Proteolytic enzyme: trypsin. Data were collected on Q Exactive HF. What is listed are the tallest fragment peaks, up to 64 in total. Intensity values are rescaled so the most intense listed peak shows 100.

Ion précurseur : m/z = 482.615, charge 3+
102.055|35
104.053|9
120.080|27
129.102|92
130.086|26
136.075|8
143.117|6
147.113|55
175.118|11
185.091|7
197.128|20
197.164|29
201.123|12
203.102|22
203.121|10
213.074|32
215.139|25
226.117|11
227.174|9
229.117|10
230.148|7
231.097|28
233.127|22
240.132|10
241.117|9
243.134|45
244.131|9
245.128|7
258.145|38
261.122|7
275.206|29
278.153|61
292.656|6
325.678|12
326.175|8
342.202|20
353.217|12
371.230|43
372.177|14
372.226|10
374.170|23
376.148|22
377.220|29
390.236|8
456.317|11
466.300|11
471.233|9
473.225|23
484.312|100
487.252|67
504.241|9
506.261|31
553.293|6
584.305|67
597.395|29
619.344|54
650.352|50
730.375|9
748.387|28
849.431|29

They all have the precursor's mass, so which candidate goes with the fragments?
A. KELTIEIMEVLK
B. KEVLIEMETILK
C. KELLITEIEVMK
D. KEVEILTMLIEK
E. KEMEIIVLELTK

It's C: KELLITEIEVMK. Compare the matched b and y ions: 4 for A, 2 for B, 11 for C, 2 for D and 2 for E.

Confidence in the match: 99%
What each peak is:
147.113: y1
278.153: y2
377.220: y3
506.261: y4
619.344: y5
748.387: y6
849.431: y7
258.145: b2
371.230: b3
484.312: b4
597.395: b5
129.102: y1-H2O
130.086: y1-NH3
261.122: y2-NH3
730.375: y6-H2O
240.132: b2-H2O
241.117: b2-NH3
353.217: b3-H2O
466.300: b4-H2O
230.148: a2
456.317: a4
197.128: internal IT-H2O
201.123: internal EV-CO
203.102: internal TE-CO
215.139: internal IT
227.174: internal LL
229.117: internal EV
231.097: internal TE
243.134: internal EL
342.202: internal IEV
372.177: internal EIE
473.225: internal TEIE
102.055: E immonium
104.053: M immonium